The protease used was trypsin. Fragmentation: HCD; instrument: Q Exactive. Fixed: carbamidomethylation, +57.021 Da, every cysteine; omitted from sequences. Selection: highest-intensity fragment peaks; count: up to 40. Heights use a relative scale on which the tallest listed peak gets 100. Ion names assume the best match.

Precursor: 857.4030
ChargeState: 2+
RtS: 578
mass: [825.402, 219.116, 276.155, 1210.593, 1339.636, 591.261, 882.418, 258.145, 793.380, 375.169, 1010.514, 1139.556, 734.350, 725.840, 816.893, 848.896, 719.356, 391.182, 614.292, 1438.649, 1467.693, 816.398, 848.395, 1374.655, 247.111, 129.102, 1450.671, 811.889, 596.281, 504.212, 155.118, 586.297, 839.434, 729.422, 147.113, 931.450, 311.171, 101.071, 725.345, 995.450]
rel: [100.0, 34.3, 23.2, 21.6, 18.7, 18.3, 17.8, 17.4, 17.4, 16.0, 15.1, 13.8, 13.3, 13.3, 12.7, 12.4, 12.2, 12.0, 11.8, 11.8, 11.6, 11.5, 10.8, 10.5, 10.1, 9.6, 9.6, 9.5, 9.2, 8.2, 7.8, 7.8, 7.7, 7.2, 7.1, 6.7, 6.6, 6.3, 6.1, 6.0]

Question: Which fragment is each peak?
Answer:
- p-CH4SO²⁺, 825.402
- a2, 219.116
- y2, 276.155
- y10, 1210.593
- y11, 1339.636
- y5, 591.261
- y7, 882.418
- y2-H2O, 258.145
- b3, 375.169
- y8, 1010.514
- y9, 1139.556
- y12²⁺, 734.350
- y12-NH3²⁺, 725.840
- p-NH3²⁺, 848.896
- y6, 719.356
- y3, 391.182
- b12, 1438.649
- y12, 1467.693
- p-H2O²⁺, 848.395
- b12-CH4SO, 1374.655
- b2, 247.111
- y1-H2O, 129.102
- y12-NH3, 1450.671
- b4, 504.212
- y1, 147.113
- b8-CH4SO, 931.450
- b3-CH4SO, 311.171
- imm(Q), 101.071
- y12-H2O²⁺, 725.345
- b8, 995.450

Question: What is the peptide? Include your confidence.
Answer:
  M(ox)VQEAEKYKAEDEK [firm]